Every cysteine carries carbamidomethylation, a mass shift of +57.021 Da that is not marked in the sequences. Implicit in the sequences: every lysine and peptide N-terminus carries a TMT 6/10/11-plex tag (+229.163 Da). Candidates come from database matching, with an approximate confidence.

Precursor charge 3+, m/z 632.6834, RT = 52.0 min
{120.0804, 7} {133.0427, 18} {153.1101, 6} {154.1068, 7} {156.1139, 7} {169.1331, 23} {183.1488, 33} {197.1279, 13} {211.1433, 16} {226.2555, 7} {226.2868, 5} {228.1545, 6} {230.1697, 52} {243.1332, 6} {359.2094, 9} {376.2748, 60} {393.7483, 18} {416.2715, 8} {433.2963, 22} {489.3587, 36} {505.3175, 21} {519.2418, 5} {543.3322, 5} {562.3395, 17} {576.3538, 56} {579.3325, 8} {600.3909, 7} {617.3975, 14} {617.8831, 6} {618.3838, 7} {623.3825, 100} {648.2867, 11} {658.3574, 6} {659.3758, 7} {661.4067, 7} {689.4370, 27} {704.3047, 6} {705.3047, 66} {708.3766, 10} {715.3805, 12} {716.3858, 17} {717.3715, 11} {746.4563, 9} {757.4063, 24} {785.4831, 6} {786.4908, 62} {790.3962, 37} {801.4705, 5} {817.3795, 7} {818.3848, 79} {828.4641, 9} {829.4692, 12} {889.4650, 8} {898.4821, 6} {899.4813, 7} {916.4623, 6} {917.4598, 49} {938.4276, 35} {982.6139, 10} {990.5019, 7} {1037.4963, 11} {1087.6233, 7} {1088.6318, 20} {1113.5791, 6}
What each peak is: y1 +K at 376.2748 | y2 +L at 489.3587 | y4 +EQ at 746.4563 | b2 +SV at 416.2715 | b3 +Y at 579.3325 | b4 +E at 708.3766 | b6 +N(deam)D at 938.4276 | b7 +V at 1037.4963 | y3-NH3 at 600.3909 | intact tag at 230.1697
Match: SVYEN(deam)DVLEQLK
Probability correct: 0.98
Theoretical neutral mass: 1895.0294 Da
Intensity explained: 20%
Backbone bonds with an ion: 8 of 11
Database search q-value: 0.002
Protein's organism: Homo sapiens
Measured neutral mass: 1895.028 Da

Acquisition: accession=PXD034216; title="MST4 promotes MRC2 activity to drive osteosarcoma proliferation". The material is from Homo sapiens. Protein digestion was performed with trypsin. Acquired on Orbitrap Fusion with HCD.